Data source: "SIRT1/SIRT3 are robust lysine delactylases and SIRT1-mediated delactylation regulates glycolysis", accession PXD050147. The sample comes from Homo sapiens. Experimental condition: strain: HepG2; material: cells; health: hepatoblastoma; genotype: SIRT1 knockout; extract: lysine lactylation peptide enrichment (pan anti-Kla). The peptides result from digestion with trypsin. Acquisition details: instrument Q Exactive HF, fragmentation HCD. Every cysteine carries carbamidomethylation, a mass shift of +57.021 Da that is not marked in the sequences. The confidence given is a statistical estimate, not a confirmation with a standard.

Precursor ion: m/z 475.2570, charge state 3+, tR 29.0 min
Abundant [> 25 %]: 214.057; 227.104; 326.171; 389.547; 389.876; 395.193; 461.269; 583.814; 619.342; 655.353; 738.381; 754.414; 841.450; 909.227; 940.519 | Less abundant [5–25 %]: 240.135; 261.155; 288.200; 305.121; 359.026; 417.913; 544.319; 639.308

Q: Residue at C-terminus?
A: Lysine [K].

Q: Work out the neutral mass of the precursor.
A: 1422.749 Da, found by subtracting 1.00728 from the m/z and multiplying the difference by 3.

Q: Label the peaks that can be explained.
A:
* 261.155 = y3 +GGK
* 461.269 = y4 +K(lac)
* 655.353 = y6 +GH
* 754.414 = y7 +V
* 841.450 = y8 +S
* 940.519 = y9 +V
* 583.814 = y11²⁺ +PE
* 240.135 = b3-H2O
* 227.104 = internal PE
* 326.171 = internal PEV

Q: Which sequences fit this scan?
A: VSAPEVSVGHK(lac)GGK
Est. probability: 0.90

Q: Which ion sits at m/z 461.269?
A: For m/z 461.269, the assignment is y4: the last 4 residues (KGGK), charge 1+.

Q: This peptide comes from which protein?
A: Neuroblast differentiation-associated protein AHNAK (AHNAK, Q09666), residues 331 to 344.

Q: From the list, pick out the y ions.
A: y3, y4, y6, y7, y8, y9 and y11.

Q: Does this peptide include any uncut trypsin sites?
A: No missed cleavages.